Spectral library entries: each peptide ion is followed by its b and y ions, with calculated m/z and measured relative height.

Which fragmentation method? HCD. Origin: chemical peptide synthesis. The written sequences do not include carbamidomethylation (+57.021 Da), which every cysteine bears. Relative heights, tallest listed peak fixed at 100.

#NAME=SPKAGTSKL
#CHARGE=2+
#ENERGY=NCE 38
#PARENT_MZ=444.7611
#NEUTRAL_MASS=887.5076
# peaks
132.102 [100] y1
185.092 [26] b2
260.197 [19] y2
313.187 [16] b3
347.229 [10] y3
384.224 [18] b4
401.245 [10] y8 2+
441.246 [8] b5
505.298 [10] y5
542.293 [18] b6
576.335 [35] y6
629.325 [23] b7
704.430 [19] y7

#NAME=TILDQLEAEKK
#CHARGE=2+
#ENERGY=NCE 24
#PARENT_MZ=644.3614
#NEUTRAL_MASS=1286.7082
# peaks
147.113 [14] y1
215.139 [66] b2
275.208 [14] y2
328.223 [14] b3
443.250 [8] b4
475.287 [7] y4
480.753 [5] y8 2+
537.295 [91] y9 2+
571.309 [5] b5
604.330 [8] y5
717.414 [6] y6
845.473 [18] y7
960.500 [54] y8
1073.584 [100] y9

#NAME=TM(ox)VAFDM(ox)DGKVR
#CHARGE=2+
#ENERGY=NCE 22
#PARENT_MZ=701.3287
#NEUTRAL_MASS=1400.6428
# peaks
175.119 [20] y1
249.090 [84] b2
348.159 [86] b3
419.196 [62] b4
459.304 [22] y4
577.287 [68] y10 2+
681.291 [26] b6
721.366 [63] y6
836.393 [44] y7
983.461 [71] y8
1054.499 [100] y9
1153.567 [79] y10

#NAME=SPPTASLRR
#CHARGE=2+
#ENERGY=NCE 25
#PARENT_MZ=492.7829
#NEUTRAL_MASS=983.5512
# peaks
175.119 [53] y1
185.092 [56] b2
282.145 [4] b3
331.220 [4] y2
383.193 [6] b4
400.741 [81] y7 2+
444.304 [3] y3
449.267 [76] y8 2+
531.336 [14] y4
602.373 [8] y5
703.421 [16] y6
800.474 [100] y7
810.447 [48] b8

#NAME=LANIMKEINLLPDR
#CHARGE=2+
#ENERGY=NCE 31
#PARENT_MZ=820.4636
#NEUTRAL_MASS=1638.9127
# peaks
175.119 [35] y1
185.128 [8] b2
299.171 [100] b3
387.199 [57] y3
412.255 [29] b4
500.283 [28] y4
543.296 [13] b5
614.840 [10] y10 2+
671.382 [7] y11 2+
671.391 [7] b6
727.410 [38] y6
728.403 [33] y12 2+
763.922 [19] y13 2+
800.433 [19] b7
840.494 [48] y7
913.518 [8] b8
969.536 [83] y8
1097.631 [76] y9
1228.672 [91] y10
1253.729 [8] b11
1341.756 [8] y11

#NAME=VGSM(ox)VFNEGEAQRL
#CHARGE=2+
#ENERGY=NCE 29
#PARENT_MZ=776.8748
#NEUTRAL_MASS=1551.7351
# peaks
132.102 [1] y1
157.097 [6] b2
244.129 [12] b3
288.203 [20] y2
391.165 [53] b4
416.262 [14] y3
458.728 [1] y8 2+
487.299 [35] y4
490.233 [22] b5
532.262 [1] y9 2+
581.796 [1] y10 2+
616.341 [9] y5
637.301 [8] b6
655.314 [5] y11 2+
673.363 [65] y6
698.830 [4] y12 2+
711.328 [5] b13 2+
727.341 [4] y13 2+
751.344 [4] b7
802.405 [32] y7
880.387 [4] b8
916.448 [63] y8
937.408 [1] b9
1063.517 [100] y9
1066.451 [2] b10
1137.488 [1] b11
1162.585 [37] y10
1265.547 [1] b12
1309.620 [2] y11
1396.653 [2] y12
1453.674 [4] y13

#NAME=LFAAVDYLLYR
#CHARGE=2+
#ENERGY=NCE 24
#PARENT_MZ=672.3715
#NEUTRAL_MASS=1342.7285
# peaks
175.119 [10] y1
261.160 [100] b2
332.197 [63] b3
338.182 [22] y2
403.234 [41] b4
451.266 [18] y3
471.258 [4] y7 2+
502.302 [20] b5
506.777 [1] y8 2+
542.295 [11] y9 2+
564.350 [13] y4
615.830 [18] y10 2+
617.329 [11] b6
727.414 [19] y5
842.441 [64] y6
893.477 [5] b8
941.509 [49] y7
1006.561 [4] b9
1012.546 [34] y8
1083.583 [89] y9
1230.652 [7] y10

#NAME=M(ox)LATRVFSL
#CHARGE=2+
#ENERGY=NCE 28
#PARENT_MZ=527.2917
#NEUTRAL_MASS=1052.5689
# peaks
132.102 [28] y1
219.134 [37] y2
261.127 [37] b2
295.160 [4] b5 2+
332.164 [21] b3
344.694 [8] b6 2+
366.202 [5] y3
418.228 [7] b7 2+
589.313 [5] b5
621.372 [7] y5
688.381 [16] b6
722.420 [42] y6
793.457 [100] y7
835.449 [23] b7
906.541 [12] y8
922.482 [15] b8

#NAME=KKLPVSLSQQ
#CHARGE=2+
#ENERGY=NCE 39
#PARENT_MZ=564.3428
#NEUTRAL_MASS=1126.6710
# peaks
147.076 [100] y1
257.197 [24] b2
275.135 [10] y2
283.705 [1] b5 2+
327.221 [1] b6 2+
362.167 [10] y3
370.281 [49] b3
383.763 [3] b7 2+
427.279 [3] b8 2+
467.334 [2] b4
475.251 [2] y4
491.308 [1] b9 2+
562.283 [2] y5
566.402 [8] b5
653.434 [10] b6
661.352 [1] y6
758.404 [5] y7
766.519 [9] b7
853.551 [6] b8
871.488 [1] y8
981.609 [4] b9
999.583 [1] y9

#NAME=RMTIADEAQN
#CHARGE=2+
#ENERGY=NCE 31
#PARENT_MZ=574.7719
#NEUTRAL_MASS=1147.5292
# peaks
133.061 [74] y1
261.119 [23] y2
287.163 [1] b5 2+
288.149 [4] b2
332.156 [5] y3
344.676 [6] b6 2+
389.197 [6] b3
409.197 [18] b7 2+
444.716 [11] b8 2+
502.281 [24] b4
508.745 [13] b9 2+
573.318 [35] b5
688.345 [54] b6
817.387 [100] b7
888.424 [76] b8
1016.483 [61] b9

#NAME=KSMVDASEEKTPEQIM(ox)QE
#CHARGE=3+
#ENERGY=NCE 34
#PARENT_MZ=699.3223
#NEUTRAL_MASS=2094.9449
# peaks
148.060 [98] y1
216.134 [25] b2
276.119 [53] y2
347.175 [28] b3
423.154 [100] y3
446.243 [40] b4
561.270 [66] b5
603.787 [38] b11 2+
632.307 [46] b6
716.835 [36] b13 2+
719.339 [32] b7
780.864 [76] b14 2+
837.406 [31] b15 2+
848.382 [46] b8
977.424 [52] b9
1105.519 [20] b10
1206.567 [29] b11

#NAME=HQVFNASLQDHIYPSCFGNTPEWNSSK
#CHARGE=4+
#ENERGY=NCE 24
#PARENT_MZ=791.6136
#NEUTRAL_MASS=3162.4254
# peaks
147.113 [2] y1
234.145 [3] y2
266.125 [11] b2
321.177 [5] y3
365.193 [4] b3
424.201 [44] y7 2+
435.220 [6] y4
474.725 [9] y8 2+
512.262 [2] b4
513.262 [1] b9 2+
531.746 [1] y9 2+
550.939 [3] b14 3+
579.950 [3] b15 3+
621.299 [9] y5
626.305 [2] b5
633.293 [1] b16 3+
633.791 [2] y11 2+
639.305 [6] b11 2+
695.847 [14] b12 2+
697.342 [3] b6
701.323 [1] b18 3+
739.337 [1] b19 3+
750.342 [6] y6
773.020 [58] b20 3+
777.378 [63] b13 2+
784.374 [1] b7
805.849 [2] y14 2+
825.905 [2] b14 2+
847.394 [100] y7
848.385 [45] b22 3+
869.421 [13] b15 2+
897.458 [1] b8
948.426 [12] b24 3+
948.442 [12] y8
949.436 [33] b16 2+
977.437 [3] b25 3+
1009.463 [2] y26 3+
1022.970 [9] b17 2+
1025.516 [1] b9
1051.481 [17] b18 2+
1062.485 [8] y9
1108.503 [10] b19 2+
1119.506 [13] y10
1140.543 [1] b10
1159.026 [8] b20 2+
1266.575 [3] y11
1272.074 [1] b22 2+
1390.686 [2] b12
1553.750 [3] b13

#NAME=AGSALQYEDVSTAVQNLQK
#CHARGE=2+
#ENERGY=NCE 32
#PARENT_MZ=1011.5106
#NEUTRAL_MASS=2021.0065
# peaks
129.066 [6] b2
147.113 [8] y1
216.098 [36] b3
275.171 [24] y2
287.135 [75] b4
388.255 [23] y3
400.219 [77] b5
502.298 [63] y4
528.278 [30] b6
630.357 [73] y5
691.341 [14] b7
729.425 [50] y6
800.462 [35] y7
820.384 [5] b8
901.510 [34] y8
935.411 [12] b9
988.542 [100] y9
1034.479 [7] b10
1087.611 [32] y10
1202.638 [43] y11
1331.680 [52] y12
1494.743 [61] y13
1622.802 [17] y14
1735.886 [3] y15